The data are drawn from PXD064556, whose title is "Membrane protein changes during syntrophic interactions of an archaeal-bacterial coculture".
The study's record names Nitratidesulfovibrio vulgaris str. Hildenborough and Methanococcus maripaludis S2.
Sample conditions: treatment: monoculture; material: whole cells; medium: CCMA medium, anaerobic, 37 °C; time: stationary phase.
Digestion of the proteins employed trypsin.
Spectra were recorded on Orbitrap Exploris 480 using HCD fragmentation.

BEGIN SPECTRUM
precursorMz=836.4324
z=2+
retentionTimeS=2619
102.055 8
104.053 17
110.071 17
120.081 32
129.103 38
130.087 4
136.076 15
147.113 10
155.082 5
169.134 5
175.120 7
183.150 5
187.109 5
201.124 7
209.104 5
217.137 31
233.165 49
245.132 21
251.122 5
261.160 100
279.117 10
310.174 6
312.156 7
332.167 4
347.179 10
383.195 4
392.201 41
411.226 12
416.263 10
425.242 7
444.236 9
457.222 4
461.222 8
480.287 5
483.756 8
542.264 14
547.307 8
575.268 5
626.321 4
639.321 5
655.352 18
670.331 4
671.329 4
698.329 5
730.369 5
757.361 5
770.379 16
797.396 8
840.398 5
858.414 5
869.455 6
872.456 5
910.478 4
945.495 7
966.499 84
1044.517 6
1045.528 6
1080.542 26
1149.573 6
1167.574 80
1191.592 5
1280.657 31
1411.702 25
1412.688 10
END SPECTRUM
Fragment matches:
147.113 → y1 +K
310.174 → y2 +Y
411.226 → y3 +T
542.264 → y4 +M
655.352 → y5 +L
770.379 → y6 +D
869.455 → y7 +V
966.499 → y8 +P
483.756 → y8²⁺
1080.542 → y9 +N
1167.574 → y10 +S
1280.657 → y11 +I
1411.702 → y12 +M
261.160 → b2 +IF
392.201 → b3 +M
129.103 → y1-H2O
130.087 → y1-NH3
1149.573 → y10-H2O
233.165 → a2
201.124 → internal-IS
217.137 → internal-MI-CO
245.132 → internal-MI
251.122 → internal-FM-CO
279.117 → internal-FM
312.156 → internal-PVD
332.167 → internal-MIS
425.242 → internal-PVDL
104.053 → immonium M
120.081 → immonium F
136.076 → immonium Y
Proposed sequence: IFMISNPVDLMTYK 0.99
Modified residues: none
Chemical formula: C77H122N16O21S2
Error: +5.4 ppm
Bond coverage: 12 of 13
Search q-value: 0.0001
Stretches of unproven order: I1-F2